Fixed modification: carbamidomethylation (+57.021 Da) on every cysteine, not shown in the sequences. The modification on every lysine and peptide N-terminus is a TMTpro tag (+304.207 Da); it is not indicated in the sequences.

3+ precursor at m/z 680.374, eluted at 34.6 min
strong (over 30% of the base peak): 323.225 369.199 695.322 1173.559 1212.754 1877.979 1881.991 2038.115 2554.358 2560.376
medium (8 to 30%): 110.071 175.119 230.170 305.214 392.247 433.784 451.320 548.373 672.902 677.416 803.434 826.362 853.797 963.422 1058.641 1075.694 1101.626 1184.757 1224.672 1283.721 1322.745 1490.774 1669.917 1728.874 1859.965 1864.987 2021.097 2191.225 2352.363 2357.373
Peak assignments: {"y1 +R": 175.119, "y3 +GH": 369.199, "y7": 695.322, "y8 +M": 826.362, "y9 +H": 963.422, "y11 +PL": 1173.559, "y12^2 +K": 803.434, "b2^2 +EK": 433.784, "b6^2": 672.902, "b12": 1864.987, "Imm-H": 110.071, "intact tag": 305.214}
Proposed peptides:
1. EKPLHMPGGDGHR | very strong
Mods: only the fixed ones
Theoretical neutral mass: 2038.1028 Da
Intensity explained: 28%
Backbone bonds with an ion: 7 of 12
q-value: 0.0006
Source protein: Anion exchange protein 3 (Slc4a3, P23348)
Protein positions: 486-498
Taxon: Rattus norvegicus
Measured neutral mass: 2038.100 Da
Order not shown by the fragments: P3-L4, P7-D10, G11-H12

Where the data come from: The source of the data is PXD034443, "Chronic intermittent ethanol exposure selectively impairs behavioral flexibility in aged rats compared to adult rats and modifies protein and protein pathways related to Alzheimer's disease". Material from Rattus norvegicus was analysed. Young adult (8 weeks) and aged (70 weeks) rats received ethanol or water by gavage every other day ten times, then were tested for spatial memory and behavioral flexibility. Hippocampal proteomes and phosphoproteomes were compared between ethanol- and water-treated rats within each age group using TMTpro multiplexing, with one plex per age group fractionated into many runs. Sample conditions: material: hippocampus; time: young adult (8 weeks old at start); tmt mix: ethanol gavage and water gavage rats; fraction: 4. Protease used: trypsin. These spectra were measured on Q Exactive HF.